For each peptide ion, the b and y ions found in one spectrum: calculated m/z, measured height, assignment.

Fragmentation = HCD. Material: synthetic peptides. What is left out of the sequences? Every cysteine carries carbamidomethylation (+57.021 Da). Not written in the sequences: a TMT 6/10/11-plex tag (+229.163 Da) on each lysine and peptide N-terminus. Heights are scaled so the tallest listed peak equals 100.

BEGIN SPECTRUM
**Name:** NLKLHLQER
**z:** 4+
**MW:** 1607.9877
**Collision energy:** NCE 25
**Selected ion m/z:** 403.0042
175.119(11%) y1
273.156(11%) y4^2
304.162(7%) y2
341.685(14%) y5^2
344.213(10%) b1
355.571(21%) b5^3
393.266(6%) b6^3
398.227(3%) y6^2
407.781(47%) b3^2
432.220(38%) y3
435.952(6%) b7^3
457.297(1%) b2
464.323(100%) b4^2
478.966(6%) b8^3
532.853(45%) b5^2
545.304(50%) y4
589.395(3%) b6^2
682.363(12%) y5
795.447(2%) y6
END SPECTRUM

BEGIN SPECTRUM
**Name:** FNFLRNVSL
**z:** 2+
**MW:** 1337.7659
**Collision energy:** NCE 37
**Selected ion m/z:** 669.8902
132.102(15%) y1
219.134(38%) y2
377.239(42%) b1
454.271(65%) b5^2
491.282(58%) b2
511.293(58%) b6^2
560.827(31%) b7^2
588.346(15%) y5
604.343(46%) b8^2
638.350(100%) b3
701.430(12%) y6
751.434(58%) b4
848.499(15%) y7
907.535(4%) b5
962.542(35%) y8
END SPECTRUM

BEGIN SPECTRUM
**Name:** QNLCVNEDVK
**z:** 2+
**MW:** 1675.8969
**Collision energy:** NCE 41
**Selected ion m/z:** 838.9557
358.229(81%) b1
376.276(72%) y1
472.272(100%) b2
475.344(95%) y2
585.356(38%) b3
590.371(18%) y3
745.386(41%) b4
833.457(16%) y5
844.455(11%) b5
932.525(8%) y6
958.498(5%) b6
1087.540(3%) b7
1092.556(4%) y7
1202.567(10%) b8
END SPECTRUM

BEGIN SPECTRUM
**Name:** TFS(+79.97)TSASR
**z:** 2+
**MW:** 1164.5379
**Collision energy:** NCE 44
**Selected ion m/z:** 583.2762
175.119(100%) y1
262.151(10%) y2
331.218(30%) b1
333.188(5%) y3
420.220(11%) y4
478.286(10%) b2
521.268(16%) y5
END SPECTRUM

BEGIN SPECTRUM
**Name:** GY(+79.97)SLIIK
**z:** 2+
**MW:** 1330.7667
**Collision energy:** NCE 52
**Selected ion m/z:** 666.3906
287.192(84%) b1
376.276(92%) y1
489.360(50%) y2
530.221(58%) b2
602.444(17%) y3
617.253(100%) b3
730.337(61%) b4
843.422(10%) b5
END SPECTRUM

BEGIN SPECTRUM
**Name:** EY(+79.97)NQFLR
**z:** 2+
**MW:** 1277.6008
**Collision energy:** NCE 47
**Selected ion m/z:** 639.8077
175.119(100%) y1
288.203(13%) y2
359.213(31%) b1
435.271(10%) y3
563.330(5%) y4
602.242(12%) b2
677.373(4%) y5
716.285(26%) b3
844.344(18%) b4
920.403(3%) y6
991.412(2%) b5
END SPECTRUM

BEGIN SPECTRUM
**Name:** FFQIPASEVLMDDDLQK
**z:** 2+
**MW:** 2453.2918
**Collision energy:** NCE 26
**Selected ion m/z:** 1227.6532
376.276(13%) y1
377.239(7%) b1
524.307(13%) b2
617.418(20%) y3
652.366(33%) b3
732.445(20%) y4
765.450(100%) b4
847.472(20%) y5
962.499(7%) y6
1689.857(13%) y13
END SPECTRUM

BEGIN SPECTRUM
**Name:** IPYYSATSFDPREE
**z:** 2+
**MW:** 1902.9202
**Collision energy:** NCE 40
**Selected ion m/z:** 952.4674
343.254(28%) b1
433.204(2%) y3
440.307(2%) b2
530.257(100%) y4
603.370(3%) b3
766.434(1%) b4
853.466(1%) b5
END SPECTRUM

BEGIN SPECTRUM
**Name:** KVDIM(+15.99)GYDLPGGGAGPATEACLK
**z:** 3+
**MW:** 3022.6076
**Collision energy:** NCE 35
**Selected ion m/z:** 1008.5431
343.752(2%) b2^2
376.276(28%) y1
401.265(28%) b3^2
457.807(3%) b4^2
489.360(14%) y2
531.325(8%) b5^2
587.428(8%) b1
588.318(3%) y9^2
641.367(8%) b7^2
649.390(24%) y3
680.858(2%) y12^2
686.497(4%) b2
698.881(100%) b8^2
720.428(34%) y4
755.423(24%) b9^2
757.895(30%) y14^2
801.523(21%) b3
814.437(4%) y15^2
832.460(3%) b11^2
849.470(23%) y5
860.971(2%) b12^2
889.482(6%) b13^2
914.608(7%) b4
925.000(3%) b14^2
950.518(27%) y6
953.511(3%) b15^2
1021.555(7%) y7
1061.643(2%) b5
1118.608(29%) y8
1175.629(37%) y9
1246.666(7%) y10
1281.728(3%) b7
1303.688(7%) y11
1360.709(8%) y12
1396.755(19%) b8
1417.731(13%) y13
1509.839(10%) b9
1514.783(29%) y14
END SPECTRUM